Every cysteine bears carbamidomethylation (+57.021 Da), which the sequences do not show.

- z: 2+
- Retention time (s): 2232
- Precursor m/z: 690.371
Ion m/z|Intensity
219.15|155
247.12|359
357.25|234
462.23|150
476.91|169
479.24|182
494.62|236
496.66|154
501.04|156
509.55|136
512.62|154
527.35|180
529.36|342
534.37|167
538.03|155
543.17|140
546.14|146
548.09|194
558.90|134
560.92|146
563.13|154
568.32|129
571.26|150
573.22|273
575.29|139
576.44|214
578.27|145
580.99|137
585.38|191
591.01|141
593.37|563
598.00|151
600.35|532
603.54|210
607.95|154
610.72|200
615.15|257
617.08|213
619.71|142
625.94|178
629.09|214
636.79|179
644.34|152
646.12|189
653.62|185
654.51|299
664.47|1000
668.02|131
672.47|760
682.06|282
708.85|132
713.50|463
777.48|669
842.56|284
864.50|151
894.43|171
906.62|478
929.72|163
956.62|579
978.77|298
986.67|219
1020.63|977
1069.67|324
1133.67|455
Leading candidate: VFINEIASLAM(+15.99)R (prob. 99%)
Modifications: oxidation on M11
Molecular formula: C61H102N16O18S
Intensity explained: 31%
Backbone bonds with an ion: 6 of 11
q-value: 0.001
Measured neutral mass: 1378.727 Da
Fragment assignments: y5 = 593.37; y6 = 664.47; y7 = 777.48; y8 = 906.62; y9 = 1020.63; y10 = 1133.67; b2 = 247.12; b5 = 603.54; b5-H2O = 585.38; a2 = 219.15; a5 or y5-H2O = 575.29

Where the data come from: The sample: run type: fraction series; organism: Candidatus Nanohaloarchaeum antarcticus with Halorubrum lacusprofundi (enrichment co-culture); material: cells (whole cell protein extract); extract: SDS-PAGE gel slice, in-gel trypsin digest; fraction: gel slice 175-315 kDa. The digestion used trypsin. These spectra were measured on Orbitrap Fusion Lumos. Fragment m/z values are accurate only to about 0.5.